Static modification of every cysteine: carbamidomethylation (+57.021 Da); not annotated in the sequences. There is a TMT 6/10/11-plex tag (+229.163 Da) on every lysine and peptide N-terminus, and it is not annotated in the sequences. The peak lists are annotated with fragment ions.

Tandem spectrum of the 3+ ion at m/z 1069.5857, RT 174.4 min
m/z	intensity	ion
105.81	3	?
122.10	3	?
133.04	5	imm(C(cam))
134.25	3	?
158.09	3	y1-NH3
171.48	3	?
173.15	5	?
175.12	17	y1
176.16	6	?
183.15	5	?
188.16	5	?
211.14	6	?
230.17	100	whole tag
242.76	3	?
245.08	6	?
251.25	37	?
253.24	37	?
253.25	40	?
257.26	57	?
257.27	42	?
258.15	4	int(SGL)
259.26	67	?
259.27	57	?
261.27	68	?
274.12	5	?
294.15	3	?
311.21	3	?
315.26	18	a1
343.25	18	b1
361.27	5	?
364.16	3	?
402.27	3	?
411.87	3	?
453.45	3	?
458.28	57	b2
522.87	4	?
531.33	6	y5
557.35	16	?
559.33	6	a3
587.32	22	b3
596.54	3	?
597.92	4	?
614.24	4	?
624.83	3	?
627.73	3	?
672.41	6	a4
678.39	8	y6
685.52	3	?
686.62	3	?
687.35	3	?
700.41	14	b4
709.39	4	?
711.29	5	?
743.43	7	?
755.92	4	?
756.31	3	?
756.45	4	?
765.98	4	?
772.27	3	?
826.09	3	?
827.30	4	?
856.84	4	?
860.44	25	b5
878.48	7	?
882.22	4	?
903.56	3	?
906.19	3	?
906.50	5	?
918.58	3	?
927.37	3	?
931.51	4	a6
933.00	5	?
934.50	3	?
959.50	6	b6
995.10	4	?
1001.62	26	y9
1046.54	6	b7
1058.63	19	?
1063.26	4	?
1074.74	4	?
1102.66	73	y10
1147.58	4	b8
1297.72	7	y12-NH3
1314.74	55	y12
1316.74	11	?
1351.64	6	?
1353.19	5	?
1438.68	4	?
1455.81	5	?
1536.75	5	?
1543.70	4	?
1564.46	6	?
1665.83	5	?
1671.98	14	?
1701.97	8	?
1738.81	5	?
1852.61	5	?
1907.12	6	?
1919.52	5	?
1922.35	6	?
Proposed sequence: LN(deam)EICVSTSDSVKPDTPLLFSGLVR, 99%
Mass error: +1.3 ppm
Explained intensity: 40%
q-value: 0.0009
Precursor neutral mass: 3205.735 Da
Order not fixed by the main ion series: S9-K13, P14-D15, P17-L19, S21-V24

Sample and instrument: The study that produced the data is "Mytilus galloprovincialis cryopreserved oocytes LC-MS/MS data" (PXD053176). The material is from Mytilus galloprovincialis. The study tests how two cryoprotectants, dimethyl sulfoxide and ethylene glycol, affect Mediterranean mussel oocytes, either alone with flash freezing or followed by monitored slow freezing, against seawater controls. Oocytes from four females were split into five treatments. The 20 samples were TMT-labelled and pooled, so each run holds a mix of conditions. Proteolysis: trypsin. For these measurements the instrument was LTQ Orbitrap Elite.